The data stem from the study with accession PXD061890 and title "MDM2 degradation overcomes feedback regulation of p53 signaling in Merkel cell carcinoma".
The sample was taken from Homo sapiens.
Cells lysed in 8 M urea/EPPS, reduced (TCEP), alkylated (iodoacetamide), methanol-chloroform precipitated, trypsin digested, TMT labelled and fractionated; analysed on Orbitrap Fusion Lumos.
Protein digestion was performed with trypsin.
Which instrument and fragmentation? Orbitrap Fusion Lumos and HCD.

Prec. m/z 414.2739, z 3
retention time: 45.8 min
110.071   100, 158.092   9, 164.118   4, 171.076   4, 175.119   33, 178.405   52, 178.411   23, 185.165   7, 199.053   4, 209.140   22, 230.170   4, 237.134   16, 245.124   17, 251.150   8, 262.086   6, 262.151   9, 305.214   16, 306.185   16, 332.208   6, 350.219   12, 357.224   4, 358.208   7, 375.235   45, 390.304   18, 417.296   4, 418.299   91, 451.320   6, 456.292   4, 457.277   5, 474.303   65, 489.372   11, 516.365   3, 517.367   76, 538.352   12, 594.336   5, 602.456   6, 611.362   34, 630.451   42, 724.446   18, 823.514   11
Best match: (+304.21)-LVLHVLSR - high, 99%
Elemental formula: C51[13C]7H102N14[15N]2O13; Calculated monoisotopic mass: 1239.7988 Da; Mass error: +0.9 ppm; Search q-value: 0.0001; Protein's organism: Homo sapiens; Precursor neutral mass: 1239.800 Da
Matched peaks: {"175.119": "y1", "262.151": "y2", "375.235": "y3", "474.303": "y4", "611.362": "y5", "306.185": "y5++", "724.446": "y6", "823.514": "y7", "418.299": "b1", "517.367": "b2", "630.451": "b3", "158.092": "y1-NH3", "245.124": "y2-NH3", "357.224": "y3-H2O", "358.208": "y3-NH3", "456.292": "y4-H2O", "457.277": "y4-NH3", "594.336": "y5-NH3", "390.304": "a1", "489.372": "a2", "602.456": "a3", "209.140": "internal HV-CO", "237.134": "internal HV", "251.150": "internal LH", "350.219": "internal VLH", "110.071": "imm(H)", "305.214": "tag ion"}